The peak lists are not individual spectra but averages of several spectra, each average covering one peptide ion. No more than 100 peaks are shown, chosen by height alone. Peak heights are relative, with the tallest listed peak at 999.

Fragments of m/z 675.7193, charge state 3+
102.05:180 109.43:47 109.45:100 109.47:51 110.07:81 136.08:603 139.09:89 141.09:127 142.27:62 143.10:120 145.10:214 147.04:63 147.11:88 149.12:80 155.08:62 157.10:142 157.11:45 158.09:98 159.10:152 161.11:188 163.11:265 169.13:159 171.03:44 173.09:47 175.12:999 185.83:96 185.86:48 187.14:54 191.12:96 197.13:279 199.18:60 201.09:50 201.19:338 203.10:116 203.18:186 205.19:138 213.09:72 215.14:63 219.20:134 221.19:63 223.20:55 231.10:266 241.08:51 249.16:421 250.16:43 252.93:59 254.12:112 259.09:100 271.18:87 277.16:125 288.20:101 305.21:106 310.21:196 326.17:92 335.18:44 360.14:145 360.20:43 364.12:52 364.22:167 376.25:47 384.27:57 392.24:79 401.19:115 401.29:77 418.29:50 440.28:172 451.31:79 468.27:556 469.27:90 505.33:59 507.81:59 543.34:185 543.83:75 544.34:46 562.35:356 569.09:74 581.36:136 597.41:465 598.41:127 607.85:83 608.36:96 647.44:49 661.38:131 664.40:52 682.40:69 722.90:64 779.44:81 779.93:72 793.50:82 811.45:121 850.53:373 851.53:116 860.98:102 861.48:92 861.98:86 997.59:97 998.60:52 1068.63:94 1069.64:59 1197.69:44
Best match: [+304.2054]-YITEEAFGGRPVIIR
Estimated confidence: secure, 99%
Modified residues: an iTRAQ 8-plex tag on the N-terminus; Molecular formula: C86[13C]7H149N24[15N]O25; Source protein: Asparagine--tRNA ligase, chloroplastic/mitochondrial (SYNO, O48593); Protein positions: 444-458; Taxon: Arabidopsis thaliana; Residues whose order the peaks leave open: F7-R10, P11-V12
Marked peaks:
m/z 175.12: y(1)
m/z 288.20: y(2)
m/z 401.29: y(3)
m/z 597.41: y(5)
m/z 507.81: y(9)++
m/z 543.34: y(10)++
m/z 607.85: y(11)++
m/z 722.90: y(13)++
m/z 779.44: y(14)++
m/z 468.27: b(1)
m/z 581.36: b(2)
m/z 682.40: b(3)
m/z 811.45: b(4)
m/z 157.11: y(1)-H2O
m/z 158.09: y(1)-NH3
m/z 271.18: y(2)-NH3
m/z 384.27: y(3)-NH3
m/z 793.50: y(7)-NH3
m/z 850.53: y(8)-NH3
m/z 997.59: y(9)-NH3
m/z 1068.63: y(10)-NH3
m/z 1197.69: y(11)-NH3
m/z 664.40: b(3)-H2O
m/z 860.98: b(13)-NH3++
m/z 440.28: a(1)
m/z 310.21: internal PVI
m/z 360.14: internal TEE
m/z 102.05: imm E
m/z 136.08: imm Y
m/z 469.27: b(1) 13C
m/z 543.83: y(10)++ 13C
m/z 544.34: y(10)++ 13C2
m/z 598.41: y(5) 13C
m/z 608.36: y(11)++ 13C
m/z 779.93: y(14)++ 13C
m/z 851.53: y(8)-NH3 13C
m/z 861.48: b(13)-NH3++ 13C
m/z 861.98: b(13)-NH3++ 13C2
m/z 998.60: y(9)-NH3 13C
m/z 1069.64: y(10)-NH3 13C

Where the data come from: Biological source: Arabidopsis thaliana. The peptide ions were fragmented by HCD.